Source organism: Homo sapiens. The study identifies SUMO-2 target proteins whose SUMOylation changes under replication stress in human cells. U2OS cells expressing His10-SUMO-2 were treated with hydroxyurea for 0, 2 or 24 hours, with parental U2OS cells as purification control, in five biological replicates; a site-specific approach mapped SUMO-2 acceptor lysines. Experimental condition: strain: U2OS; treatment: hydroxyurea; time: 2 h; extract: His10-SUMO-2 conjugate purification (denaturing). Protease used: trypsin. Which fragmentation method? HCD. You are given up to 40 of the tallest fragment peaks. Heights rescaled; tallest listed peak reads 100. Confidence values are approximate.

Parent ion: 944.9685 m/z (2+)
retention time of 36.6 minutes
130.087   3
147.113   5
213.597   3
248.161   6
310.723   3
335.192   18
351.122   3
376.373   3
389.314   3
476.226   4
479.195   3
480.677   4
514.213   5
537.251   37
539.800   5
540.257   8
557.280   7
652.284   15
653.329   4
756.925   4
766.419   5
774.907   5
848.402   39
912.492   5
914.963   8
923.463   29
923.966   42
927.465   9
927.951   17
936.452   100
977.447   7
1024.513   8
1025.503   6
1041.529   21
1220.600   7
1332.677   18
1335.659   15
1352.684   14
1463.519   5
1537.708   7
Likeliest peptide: (carb)-RKNDILEEPVDSDSTK
Est. probability: 0.99
Modified residues: carbamylation on the N-terminus; Molecular formula: C77H129N23O32; Calculated mass: 1887.9174 Da; Precursor error: +2.7 ppm; Matched intensity: 64%; Source protein: Zinc finger protein 644 (ZNF644, Q9H582); Position in protein: 626-641; Taxon: Homo sapiens; Precursor neutral mass: 1887.922 Da; Residues whose order the peaks leave open: R1-D4, I5-E7, P9-V10, S12-D13
Annotated peaks:
130.087   3 = y1-NH3
147.113   5 = y1
213.597   3 = none
248.161   6 = y2
310.723   3 = none
335.192   18 = y3
351.122   3 = none
376.373   3 = none
389.314   3 = none
476.226   4 = none
479.195   3 = none
480.677   4 = none
514.213   5 = int(PVDSD)
537.251   37 = y5
539.800   5 = none
540.257   8 = b4-NH3
557.280   7 = b4
652.284   15 = y6
653.329   4 = none
756.925   4 = none
766.419   5 = b6-NH3
774.907   5 = none
848.402   39 = y8
912.492   5 = b7
914.963   8 = none
923.463   29 = none
923.966   42 = none
927.465   9 = none
927.951   17 = none
936.452   100 = precursor-NH3^2+
977.447   7 = y9
1024.513   8 = b8-NH3
1025.503   6 = none
1041.529   21 = b8
1220.600   7 = none
1332.677   18 = none
1335.659   15 = b11-NH3
1352.684   14 = b11
1463.519   5 = none
1537.708   7 = b13-NH3